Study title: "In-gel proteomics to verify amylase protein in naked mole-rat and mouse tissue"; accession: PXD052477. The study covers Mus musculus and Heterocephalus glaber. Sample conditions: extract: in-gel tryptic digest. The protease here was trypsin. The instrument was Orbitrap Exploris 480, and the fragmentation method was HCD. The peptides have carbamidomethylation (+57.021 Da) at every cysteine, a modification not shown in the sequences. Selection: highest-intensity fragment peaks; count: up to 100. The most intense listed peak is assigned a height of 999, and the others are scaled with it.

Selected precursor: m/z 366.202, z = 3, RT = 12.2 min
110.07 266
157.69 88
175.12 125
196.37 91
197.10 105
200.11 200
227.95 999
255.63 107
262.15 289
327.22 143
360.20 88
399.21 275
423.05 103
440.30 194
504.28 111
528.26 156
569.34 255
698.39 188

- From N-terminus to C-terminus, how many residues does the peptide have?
  Number of residues: 9.

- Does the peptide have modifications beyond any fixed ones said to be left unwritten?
  Negative.

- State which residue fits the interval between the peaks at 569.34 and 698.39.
  The observed gap, 129.05, agrees with the residue mass of glutamate (E), 129.04.

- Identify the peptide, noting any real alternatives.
  GRLLEEHSR
ID confidence: very strong

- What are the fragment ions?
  {"y1": 175.12, "y2": 262.15, "y3": 399.21, "y3++": 200.11, "y4": 528.26, "b3": 327.22, "b4": 440.30, "b5": 569.34, "b6": 698.39, "y4-H2O++": 255.63, "b2-NH3": 197.10, "parent-H2O+++": 360.20, "immonium H": 110.07}

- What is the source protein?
  Delta-1-pyrroline-5-carboxylate dehydrogenase, mitochondrial (Aldh4a1, Q8CHT0, Mus musculus), residues 365 to 373 (not unique: other genes encoding it, 2).

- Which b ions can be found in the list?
  b3, b4, b5 and b6.

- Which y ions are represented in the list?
  y1, y2, y3 and y4.

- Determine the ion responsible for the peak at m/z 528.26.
  The peak at m/z 528.26 belongs to y4, i.e. the last 4 residues (EHSR), charge 1+.